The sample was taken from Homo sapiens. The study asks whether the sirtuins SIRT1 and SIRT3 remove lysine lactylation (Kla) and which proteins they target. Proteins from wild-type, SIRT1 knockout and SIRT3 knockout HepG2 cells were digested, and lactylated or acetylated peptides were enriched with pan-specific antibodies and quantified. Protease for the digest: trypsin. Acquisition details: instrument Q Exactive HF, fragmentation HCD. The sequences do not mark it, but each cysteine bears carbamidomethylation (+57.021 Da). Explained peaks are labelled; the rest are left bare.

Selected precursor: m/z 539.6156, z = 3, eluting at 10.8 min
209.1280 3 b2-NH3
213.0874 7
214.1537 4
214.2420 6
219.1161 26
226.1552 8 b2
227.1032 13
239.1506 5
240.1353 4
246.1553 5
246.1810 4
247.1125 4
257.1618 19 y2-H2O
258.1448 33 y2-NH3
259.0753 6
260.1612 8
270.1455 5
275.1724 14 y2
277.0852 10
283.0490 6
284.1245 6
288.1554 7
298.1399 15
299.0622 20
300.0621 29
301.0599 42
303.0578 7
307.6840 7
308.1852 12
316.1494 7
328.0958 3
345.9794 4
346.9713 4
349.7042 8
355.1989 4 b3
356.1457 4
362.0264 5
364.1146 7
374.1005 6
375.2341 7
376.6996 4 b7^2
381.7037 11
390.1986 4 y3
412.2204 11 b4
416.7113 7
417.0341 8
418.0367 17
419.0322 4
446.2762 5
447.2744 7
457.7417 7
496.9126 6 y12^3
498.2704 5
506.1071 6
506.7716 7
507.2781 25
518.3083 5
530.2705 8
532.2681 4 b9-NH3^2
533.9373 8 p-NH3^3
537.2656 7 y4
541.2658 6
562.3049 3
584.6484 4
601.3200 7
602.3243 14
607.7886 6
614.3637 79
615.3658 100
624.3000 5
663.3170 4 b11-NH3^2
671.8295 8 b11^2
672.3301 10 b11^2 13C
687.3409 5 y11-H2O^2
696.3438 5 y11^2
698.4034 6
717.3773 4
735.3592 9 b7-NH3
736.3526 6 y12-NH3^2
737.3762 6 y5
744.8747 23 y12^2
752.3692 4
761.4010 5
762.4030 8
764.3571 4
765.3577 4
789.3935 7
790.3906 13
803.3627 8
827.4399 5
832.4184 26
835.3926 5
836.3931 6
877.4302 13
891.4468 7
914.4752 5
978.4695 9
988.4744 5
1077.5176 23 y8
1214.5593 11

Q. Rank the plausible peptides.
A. KPEGKPDQK[Lactyl]FDQK, very likely